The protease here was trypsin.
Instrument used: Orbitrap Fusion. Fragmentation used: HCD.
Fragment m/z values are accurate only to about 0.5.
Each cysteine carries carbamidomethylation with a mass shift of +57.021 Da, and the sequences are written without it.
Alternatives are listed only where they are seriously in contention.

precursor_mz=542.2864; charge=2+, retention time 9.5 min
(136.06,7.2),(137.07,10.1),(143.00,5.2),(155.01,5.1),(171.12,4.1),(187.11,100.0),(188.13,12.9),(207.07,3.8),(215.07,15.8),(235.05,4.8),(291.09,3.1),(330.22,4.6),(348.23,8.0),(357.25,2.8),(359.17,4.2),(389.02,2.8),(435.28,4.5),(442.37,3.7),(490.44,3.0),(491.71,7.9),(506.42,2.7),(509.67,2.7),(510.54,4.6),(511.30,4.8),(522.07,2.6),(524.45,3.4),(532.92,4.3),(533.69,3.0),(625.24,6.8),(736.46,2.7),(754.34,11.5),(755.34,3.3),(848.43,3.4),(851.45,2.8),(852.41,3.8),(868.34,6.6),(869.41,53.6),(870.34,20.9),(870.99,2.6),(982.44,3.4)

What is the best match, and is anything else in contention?
TLDENYGK(+8.01)K(+8.01) - secure, 99%

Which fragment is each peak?
187.11 a2; 869.41 y7; 870.34 y7 iso1; 215.07 b2; 754.34 y6; 137.07 y1-H2O; 348.23 y3; 491.71 y8²⁺; 136.06 Imm-Y; 625.24 y5; 155.01 y1; 511.30 y4; 435.28 y7²⁺; 852.41 y7-NH3; 982.44 y8; 755.34 y6 iso1; 291.09 y2; 851.45 y7-H2O

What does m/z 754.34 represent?
Identity of m/z 754.34: y6 - the last 6 residues (ENYGKK), charge 1+.

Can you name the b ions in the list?
b2.